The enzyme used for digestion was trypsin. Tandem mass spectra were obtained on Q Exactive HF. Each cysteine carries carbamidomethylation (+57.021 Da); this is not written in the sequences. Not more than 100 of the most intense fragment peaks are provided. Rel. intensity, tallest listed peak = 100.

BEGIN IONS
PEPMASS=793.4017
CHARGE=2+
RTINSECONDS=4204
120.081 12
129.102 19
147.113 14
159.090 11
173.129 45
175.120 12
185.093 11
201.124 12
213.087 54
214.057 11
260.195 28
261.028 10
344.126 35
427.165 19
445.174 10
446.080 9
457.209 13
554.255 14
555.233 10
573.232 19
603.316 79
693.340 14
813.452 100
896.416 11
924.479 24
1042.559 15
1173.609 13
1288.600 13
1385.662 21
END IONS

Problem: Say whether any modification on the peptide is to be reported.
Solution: None to report.

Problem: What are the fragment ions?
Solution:
| m/z | ion |
|---|---|
| 147.113 | y1 |
| 260.195 | y2 |
| 603.316 | y5 |
| 813.452 | y7 |
| 1042.559 | y9 |
| 1173.609 | y10 |
| 1385.662 | y12 |
| 693.340 | y12++ |
| 201.124 | b2 |
| 129.102 | y1-H2O |
| 924.479 | y8-NH3 |
| 173.129 | a2 |
| 185.093 | int PD-CO |
| 213.087 | int PD |
| 344.126 | int PDM |
| 445.174 | int PDMT |
| 457.209 | int LPDM |
| 573.232 | int PDMTQ |

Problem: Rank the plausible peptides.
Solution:
* SLPDMTQPLPMDIK - very strong